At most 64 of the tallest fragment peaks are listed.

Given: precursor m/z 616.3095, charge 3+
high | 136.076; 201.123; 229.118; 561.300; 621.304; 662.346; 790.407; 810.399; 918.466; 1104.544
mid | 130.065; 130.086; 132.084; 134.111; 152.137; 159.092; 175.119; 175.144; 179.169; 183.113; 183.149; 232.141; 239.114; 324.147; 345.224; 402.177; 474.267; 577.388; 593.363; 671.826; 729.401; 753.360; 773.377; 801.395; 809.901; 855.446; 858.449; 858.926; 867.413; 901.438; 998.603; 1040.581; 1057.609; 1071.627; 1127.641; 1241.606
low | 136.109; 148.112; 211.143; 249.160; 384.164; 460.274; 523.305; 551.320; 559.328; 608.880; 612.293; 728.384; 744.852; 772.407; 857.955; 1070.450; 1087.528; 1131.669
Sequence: LDIYTHWQQTSELGR
ID confidence: 99%
PTMs: none
Calculated mass: 1845.9010 Da
Mass error: +3.1 ppm
Explained intensity: 63%
Source protein: Treacle protein (TCOF1, Q13428)
Location: 47-61
Organism: Homo sapiens
Observed mass: 1845.907 Da
Residues the ladder does not order: none
Peak annotations:
ion	m/z
imm Y	136.08
imm W	159.09
y1	175.12
a2	201.12
b2	229.12
y2	232.14
int. TH	239.11
int. HW	324.15
y3	345.22
int. YTH-H2O	384.16
int. YTH	402.18
y4	474.27
y5	561.30
y10-H2O²⁺	612.29
y10²⁺	621.30
y6	662.35
y11²⁺	671.83
y12-NH3²⁺	744.85
y12²⁺	753.36
y7-NH3	773.38
y7	790.41
y13-NH3²⁺	801.40
y13²⁺	809.90
y13²⁺ isotope	810.40
y14²⁺	867.41
y8-NH3	901.44
y8	918.47
y9-NH3	1087.53
y9	1104.54
y10	1241.61

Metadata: Taxonomy: Homo sapiens. The method of fragmentation was HCD.